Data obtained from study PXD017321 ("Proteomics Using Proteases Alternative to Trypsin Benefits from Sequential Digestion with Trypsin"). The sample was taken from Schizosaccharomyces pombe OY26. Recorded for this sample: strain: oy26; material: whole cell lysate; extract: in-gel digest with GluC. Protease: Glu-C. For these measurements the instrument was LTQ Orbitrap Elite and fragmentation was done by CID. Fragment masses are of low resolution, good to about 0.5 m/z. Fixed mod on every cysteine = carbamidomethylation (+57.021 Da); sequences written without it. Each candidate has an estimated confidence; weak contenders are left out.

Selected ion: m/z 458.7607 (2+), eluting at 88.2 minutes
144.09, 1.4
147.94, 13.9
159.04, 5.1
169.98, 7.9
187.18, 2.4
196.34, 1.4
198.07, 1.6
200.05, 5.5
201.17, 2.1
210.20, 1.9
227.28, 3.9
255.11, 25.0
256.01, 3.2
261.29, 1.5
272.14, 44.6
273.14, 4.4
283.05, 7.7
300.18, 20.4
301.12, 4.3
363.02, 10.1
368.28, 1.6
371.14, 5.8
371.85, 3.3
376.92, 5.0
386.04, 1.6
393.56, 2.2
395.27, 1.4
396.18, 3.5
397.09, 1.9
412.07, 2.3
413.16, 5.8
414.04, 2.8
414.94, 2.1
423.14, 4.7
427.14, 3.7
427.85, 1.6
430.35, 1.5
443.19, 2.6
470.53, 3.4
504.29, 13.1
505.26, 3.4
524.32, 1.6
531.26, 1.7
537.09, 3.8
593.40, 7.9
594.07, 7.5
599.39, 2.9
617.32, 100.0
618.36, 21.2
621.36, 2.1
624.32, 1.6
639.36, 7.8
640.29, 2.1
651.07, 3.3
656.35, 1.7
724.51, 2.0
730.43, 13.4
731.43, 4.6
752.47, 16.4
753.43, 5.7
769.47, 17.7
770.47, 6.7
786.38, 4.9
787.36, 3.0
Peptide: WLLKDIE
P(correct): 0.99
PTMs: none
Monoisotopic mass: 915.5066 Da
Error: +0.3 ppm
Matched intensity: 63%
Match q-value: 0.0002
Protein: Uncharacterized pyrophosphatase/phosphodiesterase C725.05c (SPBC725.05c, O94323)
Residues: 472-478
Protein's organism: Schizosaccharomyces pombe
Measured neutral mass: 915.507 Da
Fragment matches:
617.32,y5
272.14,a2
618.36,y5 isotope
300.18,b2
769.47,b6
752.47,b6-NH3
147.94,y1
730.43,y6
504.29,y4
639.36,b5-NH3
770.47,b6 isotope
413.16,b3
753.43,b6-NH3 isotope
731.43,y6 isotope
505.26,y4 isotope
599.39,y5-H2O
640.29,b5-NH3 isotope
656.35,b5